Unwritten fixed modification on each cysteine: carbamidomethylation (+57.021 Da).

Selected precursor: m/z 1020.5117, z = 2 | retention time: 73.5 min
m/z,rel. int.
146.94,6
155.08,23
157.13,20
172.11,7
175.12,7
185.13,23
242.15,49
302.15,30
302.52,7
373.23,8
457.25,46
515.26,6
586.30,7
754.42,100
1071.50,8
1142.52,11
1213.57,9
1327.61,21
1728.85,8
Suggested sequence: ALGAPGFVNAADSDPSLPANR (fairly confident)
Modifications: none; Calculated mass: 2039.0072 Da; Error: +0.8 ppm; Share of listed intensity explained: 91%; Bond coverage: 9 of 20; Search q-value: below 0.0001; Neutral mass: 2039.009 Da
Peak identities: int. PG = 155.08 | a_2 = 157.13 | y_1 = 175.12 | b_2 = 185.13 | b_3 = 242.15 | int. PGF = 302.15 | y_4 = 457.25 | int. PGFVN = 515.26 | int. PGFVNA = 586.30 | y_7 = 754.42 | y_10 = 1071.50 | y_11 = 1142.52 | y_12 = 1213.57 | y_13 = 1327.61

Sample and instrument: The sample analysed here came from Microbacterium sp. LEw-1055. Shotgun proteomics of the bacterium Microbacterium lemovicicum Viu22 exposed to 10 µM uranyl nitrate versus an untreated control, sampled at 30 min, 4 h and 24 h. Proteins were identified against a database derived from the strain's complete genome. The sample: strain: Viu22. The proteins underwent trypsin digestion. Tandem mass spectra were obtained on Q Exactive HF.